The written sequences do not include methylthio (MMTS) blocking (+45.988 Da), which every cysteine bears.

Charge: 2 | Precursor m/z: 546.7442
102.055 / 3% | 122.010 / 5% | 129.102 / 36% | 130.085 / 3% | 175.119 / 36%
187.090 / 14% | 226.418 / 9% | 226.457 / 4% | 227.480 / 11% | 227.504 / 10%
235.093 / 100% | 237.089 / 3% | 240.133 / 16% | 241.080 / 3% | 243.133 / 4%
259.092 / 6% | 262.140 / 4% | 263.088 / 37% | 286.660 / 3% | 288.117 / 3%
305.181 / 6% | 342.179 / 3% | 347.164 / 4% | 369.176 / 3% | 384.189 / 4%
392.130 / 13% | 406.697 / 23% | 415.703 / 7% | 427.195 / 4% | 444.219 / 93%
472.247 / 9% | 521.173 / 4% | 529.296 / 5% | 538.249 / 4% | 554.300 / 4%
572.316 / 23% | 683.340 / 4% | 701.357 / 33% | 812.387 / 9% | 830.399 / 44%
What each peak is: y1 (175.119), y3 (347.164), y4 (444.219), y5 (572.316), y5²⁺ (286.660), y6 (701.357), y7 (830.399), y7²⁺ (415.703), y8²⁺ (472.247), b2 (263.088), b3 (392.130), b4 (521.173), y4-NH3 (427.195), y5-H2O (554.300), y6-H2O (683.340), y6-H2O²⁺ (342.179), y7-H2O (812.387), y7-H2O²⁺ (406.697), a1 (122.010), a2 (235.093), int(EE-H2O) (241.080), int(LE) (243.133), int(EE) (259.092), imm(E) (102.055)
Plausible peptides:
1) CLEEKPGDR | 0.99
Share of listed intensity explained: 78%
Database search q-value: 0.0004
Protein match: Large ribosomal subunit protein uL2 (RPL8, P62917)
Residues: 115-123
Species: Homo sapiens
Neutral mass: 1091.474 Da
Cleavage: one end was not made by the enzyme

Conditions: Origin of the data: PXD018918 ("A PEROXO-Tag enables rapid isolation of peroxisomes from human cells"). The analysed material came from Homo sapiens. Experimental condition: strain: HEK293T; material: whole-cell lysate; extract: none (whole-cell digest); pool: Control-PEROXO and HA-PEROXO cells combined, high pH fractionated. Digestion of the proteins employed trypsin. Spectrometer: Q Exactive HF-X.